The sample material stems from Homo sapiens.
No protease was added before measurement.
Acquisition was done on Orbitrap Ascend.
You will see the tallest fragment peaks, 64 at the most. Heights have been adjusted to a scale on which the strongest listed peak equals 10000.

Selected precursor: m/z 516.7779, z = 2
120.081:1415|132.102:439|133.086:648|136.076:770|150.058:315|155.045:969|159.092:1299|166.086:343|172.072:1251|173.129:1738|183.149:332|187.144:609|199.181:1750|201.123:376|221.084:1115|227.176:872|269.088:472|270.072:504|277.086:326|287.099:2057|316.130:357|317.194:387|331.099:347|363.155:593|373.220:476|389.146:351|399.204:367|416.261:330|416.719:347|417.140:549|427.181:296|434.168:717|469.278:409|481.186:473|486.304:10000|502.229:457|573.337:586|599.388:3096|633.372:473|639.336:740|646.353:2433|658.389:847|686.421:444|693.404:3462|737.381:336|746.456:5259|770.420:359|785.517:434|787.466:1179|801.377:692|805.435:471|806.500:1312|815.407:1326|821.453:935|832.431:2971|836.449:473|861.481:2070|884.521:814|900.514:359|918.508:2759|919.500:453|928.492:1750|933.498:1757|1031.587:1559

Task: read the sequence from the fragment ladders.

Precursor at m/z 516.7779 and 2+, hence neutral mass 1031.541 Da.

We read the y series from the C-terminus, starting from water plus a proton (19.018):
y1 132.102: +113.084 = L/I
y 486.304: +354.202 = unidentified residues
y 599.388: +113.084 = L/I
y 746.456: +147.068 = F
y 861.481: +115.025 = D
y 918.508: +57.027 = G
Step from the final y ion to the whole peptide (MH+): 114.04 = N

In the b series, reading runs from the N-terminus and begins at a proton (1.007):
b2 172.072: +171.065 = a gap that could be G + N
b3 287.099: +115.027 = D
b4 434.168: +147.069 = F

These steps get as far as NGDFL<gap 354.202>L, leaving the gaps open. L is written for L/I.

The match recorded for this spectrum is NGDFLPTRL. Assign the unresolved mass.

PTR weighs 354.202, for the gap of 354.202.
Peptide mass: 1031.540 Da (calculated).

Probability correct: 0.99
Ions assigned: 486.30 [y4], 746.46 [y6], 599.39 [y5], 918.51 [y8], 861.48 [y7], 287.10 [b3], 120.08 [immonium F], 172.07 [b2], 155.05 [b2-NH3], 434.17 [b4], 417.14 [b4-NH3], 270.07 [b3-NH3], 269.09 [b3-H2O], 132.10 [y1], 469.28 [y4-NH3]
Probably co-isolated: FPTIVERGL, 2+, precursor 516.30. Ions: 573.34 [y5], 686.42 [y6], 787.47 [y7], 884.52 [y8]